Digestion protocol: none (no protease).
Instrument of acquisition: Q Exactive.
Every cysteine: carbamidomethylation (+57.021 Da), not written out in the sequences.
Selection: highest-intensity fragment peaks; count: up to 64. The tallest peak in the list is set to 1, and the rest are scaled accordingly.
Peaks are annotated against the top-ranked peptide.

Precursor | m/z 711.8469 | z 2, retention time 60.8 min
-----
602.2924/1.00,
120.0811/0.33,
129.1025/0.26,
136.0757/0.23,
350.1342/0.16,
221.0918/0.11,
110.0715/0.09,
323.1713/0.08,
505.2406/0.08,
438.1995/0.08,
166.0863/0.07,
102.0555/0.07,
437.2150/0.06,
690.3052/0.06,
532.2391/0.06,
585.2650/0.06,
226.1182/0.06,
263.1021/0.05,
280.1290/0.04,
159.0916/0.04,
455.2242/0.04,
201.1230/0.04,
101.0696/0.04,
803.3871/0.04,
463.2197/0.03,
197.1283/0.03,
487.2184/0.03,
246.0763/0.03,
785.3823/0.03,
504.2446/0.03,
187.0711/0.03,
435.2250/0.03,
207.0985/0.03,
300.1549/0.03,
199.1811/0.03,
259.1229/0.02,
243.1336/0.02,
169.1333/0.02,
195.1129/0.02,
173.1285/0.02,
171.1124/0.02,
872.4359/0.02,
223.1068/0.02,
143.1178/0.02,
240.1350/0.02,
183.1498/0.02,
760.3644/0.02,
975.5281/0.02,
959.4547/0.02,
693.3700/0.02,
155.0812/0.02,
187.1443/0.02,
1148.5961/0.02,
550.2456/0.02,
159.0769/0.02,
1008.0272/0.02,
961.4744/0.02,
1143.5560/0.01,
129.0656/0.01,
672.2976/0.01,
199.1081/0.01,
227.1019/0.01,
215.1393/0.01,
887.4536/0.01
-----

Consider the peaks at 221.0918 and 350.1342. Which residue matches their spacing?
The difference is 129.0424, which corresponds to glutamate (E), residue mass 129.0426.

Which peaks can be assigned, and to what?
166.0863: y1, 280.1290: y2, 505.2406: y4, 602.2924: y5, 760.3644: y7, 221.0918: b2, 350.1342: b3, 463.2197: b4, 550.2456: b5, 263.1021: y2-NH3, 585.2650: y5-NH3, 532.2391: b5-H2O, 803.3871: b8-H2O, 435.2250: a4, 143.1178: int. IG-CO, 159.0769: int. GT, 171.1124: int. IG, 173.1285: int. IS-CO, 187.0711: int. GE, 195.1129: int. PP, 199.1081: int. TP, 201.1230: int. IS, 215.1393: int. EI-CO, 226.1182: int. PQ, 243.1336: int. EI, 300.1549: int. GEI, 323.1713: int. PPQ, 437.2150: int. PPQN, 101.0696: imm Q, 102.0555: imm E, 120.0811: imm F, 136.0757: imm Y

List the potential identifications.
- YGEISIGTPPQNF: almost certain

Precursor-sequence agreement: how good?
Against the calculated m/z of 711.8486, the error is -2.4 ppm.

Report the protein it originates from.
Gastricsin (Pgc, Q9D7R7), residues 77 to 89.

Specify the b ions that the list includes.
b2, b3, b4 and b5.